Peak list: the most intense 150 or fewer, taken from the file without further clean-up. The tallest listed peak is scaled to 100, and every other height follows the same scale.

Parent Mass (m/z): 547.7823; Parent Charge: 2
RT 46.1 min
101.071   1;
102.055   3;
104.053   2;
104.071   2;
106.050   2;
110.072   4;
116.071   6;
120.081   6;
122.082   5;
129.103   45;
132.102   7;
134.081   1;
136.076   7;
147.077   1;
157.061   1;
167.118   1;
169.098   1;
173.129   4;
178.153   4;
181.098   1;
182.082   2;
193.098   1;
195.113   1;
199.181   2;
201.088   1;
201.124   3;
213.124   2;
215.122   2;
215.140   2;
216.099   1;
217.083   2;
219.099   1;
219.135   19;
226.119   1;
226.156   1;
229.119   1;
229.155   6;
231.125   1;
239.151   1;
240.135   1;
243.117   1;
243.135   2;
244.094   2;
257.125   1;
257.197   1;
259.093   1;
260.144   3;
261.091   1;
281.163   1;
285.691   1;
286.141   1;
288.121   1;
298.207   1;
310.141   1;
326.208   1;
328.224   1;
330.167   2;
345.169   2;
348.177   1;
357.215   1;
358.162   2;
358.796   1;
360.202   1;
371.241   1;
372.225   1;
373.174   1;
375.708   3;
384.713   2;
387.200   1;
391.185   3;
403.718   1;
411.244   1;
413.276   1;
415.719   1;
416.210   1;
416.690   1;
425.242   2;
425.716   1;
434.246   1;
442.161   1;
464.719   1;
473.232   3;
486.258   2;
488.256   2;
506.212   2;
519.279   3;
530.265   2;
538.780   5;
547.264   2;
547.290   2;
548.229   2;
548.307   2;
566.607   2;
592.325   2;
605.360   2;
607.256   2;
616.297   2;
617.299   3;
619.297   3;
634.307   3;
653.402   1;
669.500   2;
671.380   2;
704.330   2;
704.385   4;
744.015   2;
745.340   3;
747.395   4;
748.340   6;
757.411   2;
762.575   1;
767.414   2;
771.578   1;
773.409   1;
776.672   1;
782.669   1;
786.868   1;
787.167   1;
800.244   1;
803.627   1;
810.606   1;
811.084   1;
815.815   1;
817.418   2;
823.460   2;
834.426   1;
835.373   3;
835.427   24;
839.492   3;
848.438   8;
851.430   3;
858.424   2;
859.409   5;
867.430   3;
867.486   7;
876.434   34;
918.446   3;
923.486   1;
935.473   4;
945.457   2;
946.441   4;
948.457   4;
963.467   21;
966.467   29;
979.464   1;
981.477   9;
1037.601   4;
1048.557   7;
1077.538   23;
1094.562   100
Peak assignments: 132.102 (y1 +L), 219.135 (y2 +S), 348.177 (y3 +E), 704.385 (y6 +KDL), 835.427 (y7 +M), 966.467 (y8 +M), 260.144 (b2 +KM), 391.185 (b3 +M), 519.279 (b4 +K), 634.307 (b5 +D), 747.395 (b6 +L), 876.434 (b7 +E), 963.467 (b8 +S), 201.124 (y2-H2O), 330.167 (y3-H2O), 817.418 (y7-H2O), 948.457 (y8-H2O), 243.117 (b2-NH3), 373.174 (b3-H2O), 616.297 (b5-H2O), 858.424 (b7-H2O), 859.409 (b7-NH3), 945.457 (b8-H2O), 946.441 (b8-NH3), 473.232 (b8-H2O^2+), 848.438 (a7), 935.473 (a8), 538.780 (precursor-H2O^2+), 1094.562 (precursor), 357.215 (int. KDL), 358.162 (int. DLE), 486.258 (int. KDLE), 488.256 (int. MKDL), 506.212 (int. MMKD), 102.055 (immonium E), 104.053 (immonium M)
Interpretation: KMMKDLESL, 99%
Elemental formula: C46H83N11O15S2
Calculated mass: 1093.5512 Da
Precursor mass error: -1.0 ppm
Intensity explained: 52%
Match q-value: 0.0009
Protein match: Stromal interaction molecule 2 (STIM2, Q9P246)
Taxon: Homo sapiens
Neutral mass: 1093.550 Da
Order taken from the database: none

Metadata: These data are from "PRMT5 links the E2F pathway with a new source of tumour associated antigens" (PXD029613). The material is from Homo sapiens. Digestion: none; peptides measured without protease treatment. The spectra were recorded on Orbitrap Fusion Lumos.